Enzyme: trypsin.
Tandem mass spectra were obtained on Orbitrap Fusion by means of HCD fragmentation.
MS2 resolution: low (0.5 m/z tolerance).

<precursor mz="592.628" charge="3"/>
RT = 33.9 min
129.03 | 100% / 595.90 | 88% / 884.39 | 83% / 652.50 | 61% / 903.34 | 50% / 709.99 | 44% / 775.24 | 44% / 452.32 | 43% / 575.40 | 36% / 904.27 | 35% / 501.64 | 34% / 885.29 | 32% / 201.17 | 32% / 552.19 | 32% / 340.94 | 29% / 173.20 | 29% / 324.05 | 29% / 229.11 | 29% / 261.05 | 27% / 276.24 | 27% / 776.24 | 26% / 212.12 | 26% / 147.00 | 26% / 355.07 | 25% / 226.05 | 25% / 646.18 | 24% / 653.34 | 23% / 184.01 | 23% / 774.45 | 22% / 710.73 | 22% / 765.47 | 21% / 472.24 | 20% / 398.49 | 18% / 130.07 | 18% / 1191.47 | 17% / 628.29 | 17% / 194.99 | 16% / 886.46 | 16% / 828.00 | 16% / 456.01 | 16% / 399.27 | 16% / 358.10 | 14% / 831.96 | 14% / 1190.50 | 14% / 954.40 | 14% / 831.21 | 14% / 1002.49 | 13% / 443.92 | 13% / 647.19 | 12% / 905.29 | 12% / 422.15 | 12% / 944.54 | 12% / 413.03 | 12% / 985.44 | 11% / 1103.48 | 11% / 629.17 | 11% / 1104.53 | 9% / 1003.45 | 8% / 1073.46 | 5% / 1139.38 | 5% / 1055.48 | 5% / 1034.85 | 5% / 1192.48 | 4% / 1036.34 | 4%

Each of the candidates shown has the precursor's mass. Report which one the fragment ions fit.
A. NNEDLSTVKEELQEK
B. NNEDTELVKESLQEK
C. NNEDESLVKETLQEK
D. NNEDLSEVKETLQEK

Option A. Tally of matched b and y ions: 19 for A, 9 for B, 8 for C and 12 for D.

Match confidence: secure
Fragment ions:
147.00,y1+
646.18,y5+
775.24,y6+
903.34,y7+
452.32,y7++
1002.49,y8+
1103.48,y9+
552.19,y9++
1190.50,y10+
595.90,y10++
652.50,y11++
709.99,y12++
774.45,y13++
831.21,y14++
229.11,b2+
358.10,b3+
129.03,y1-H2O+
628.29,y5-H2O+
985.44,y8-NH3+
765.47,y13-H2O++
340.94,b3-NH3+
456.01,b4-NH3+
501.64,y8++ or b9++
647.19,y5+ isotope
776.24,y6+ isotope
904.27,y7+ isotope
1003.45,y8+ isotope
1104.53,y9+ isotope